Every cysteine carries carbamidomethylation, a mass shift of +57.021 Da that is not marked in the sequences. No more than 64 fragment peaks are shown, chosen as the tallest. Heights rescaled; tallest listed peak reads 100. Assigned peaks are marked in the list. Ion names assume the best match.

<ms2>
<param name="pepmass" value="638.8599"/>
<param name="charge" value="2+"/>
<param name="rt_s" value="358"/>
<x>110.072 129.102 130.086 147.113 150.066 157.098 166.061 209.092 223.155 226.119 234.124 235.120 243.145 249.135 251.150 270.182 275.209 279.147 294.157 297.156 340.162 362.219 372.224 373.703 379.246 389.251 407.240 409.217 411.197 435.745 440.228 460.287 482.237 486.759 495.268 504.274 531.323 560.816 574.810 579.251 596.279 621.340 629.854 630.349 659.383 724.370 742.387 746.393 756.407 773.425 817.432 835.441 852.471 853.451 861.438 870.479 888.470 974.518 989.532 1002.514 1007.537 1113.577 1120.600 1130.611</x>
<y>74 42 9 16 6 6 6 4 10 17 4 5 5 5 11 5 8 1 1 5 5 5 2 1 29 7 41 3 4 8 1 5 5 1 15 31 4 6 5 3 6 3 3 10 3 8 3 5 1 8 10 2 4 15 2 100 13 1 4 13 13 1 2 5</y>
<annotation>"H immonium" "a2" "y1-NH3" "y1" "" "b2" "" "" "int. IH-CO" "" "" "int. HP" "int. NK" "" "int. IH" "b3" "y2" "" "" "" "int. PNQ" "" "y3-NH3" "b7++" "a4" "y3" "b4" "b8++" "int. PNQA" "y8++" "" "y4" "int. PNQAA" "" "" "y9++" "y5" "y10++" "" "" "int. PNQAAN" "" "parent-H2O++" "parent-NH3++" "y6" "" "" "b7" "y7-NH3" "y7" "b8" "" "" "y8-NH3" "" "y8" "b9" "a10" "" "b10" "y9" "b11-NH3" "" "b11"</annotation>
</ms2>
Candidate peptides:
- GVIHPNQAANKK, confident
Monoisotopic mass: 1275.7048 Da; Explained intensity: 84%; Bonds covered: 10 of 11; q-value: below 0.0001; Organism: Frankia alni; Neutral mass: 1275.705 Da; Order not fixed by the main ion series: G1-V2

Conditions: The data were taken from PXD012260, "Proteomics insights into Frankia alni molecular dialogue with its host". Derived from Frankia alni ACN14a. Recorded for this sample: strain: ACN14a. The sample was digested using trypsin. Spectra were acquired on Q Exactive.